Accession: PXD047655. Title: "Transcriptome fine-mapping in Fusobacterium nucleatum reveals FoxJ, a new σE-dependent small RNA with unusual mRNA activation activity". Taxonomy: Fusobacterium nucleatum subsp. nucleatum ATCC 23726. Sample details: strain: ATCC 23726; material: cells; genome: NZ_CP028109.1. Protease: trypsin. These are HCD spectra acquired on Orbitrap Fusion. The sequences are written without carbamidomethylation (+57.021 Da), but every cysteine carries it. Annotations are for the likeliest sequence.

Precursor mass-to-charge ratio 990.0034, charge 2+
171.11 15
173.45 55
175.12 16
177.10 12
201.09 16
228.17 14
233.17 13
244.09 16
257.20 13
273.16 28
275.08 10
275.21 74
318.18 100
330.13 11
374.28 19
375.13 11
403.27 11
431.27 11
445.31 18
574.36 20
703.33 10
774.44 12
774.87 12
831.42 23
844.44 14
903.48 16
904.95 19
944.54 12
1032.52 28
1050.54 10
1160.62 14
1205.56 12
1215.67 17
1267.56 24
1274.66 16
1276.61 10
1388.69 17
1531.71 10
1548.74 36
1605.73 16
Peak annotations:
  275.21 y(2)
  374.28 y(3)
  445.31 y(4)
  574.36 y(5)
  774.44 y(7)
  903.48 y(8)
  1032.52 y(9)
  1160.62 y(10)
  1274.66 y(11)
  1388.69 y(12)
  1548.74 y(13)
  774.87 y(13)^2
  831.42 y(14)^2
  904.95 y(15)^2
  171.11 b(2)
  318.18 b(3)
  431.27 b(4)
  1205.56 b(10)
  1276.61 b(11)
  703.33 b(12)^2
  1605.73 b(14)
  257.20 y(2)-18
  1531.71 y(13)-17
  403.27 a(4)
  201.09 internal EA
  228.17 internal VK
  275.08 internal CN
  330.13 internal EEA
Top hit: GLFLCNNKEEAEEAVKK, 99%
Modifications: only the fixed ones; Calculated monoisotopic mass: 1977.9830 Da; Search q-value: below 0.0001; Protein's organism: Fusobacterium nucleatum; Precursor neutral mass: 1977.992 Da; Residues whose order the peaks leave open: G1-L2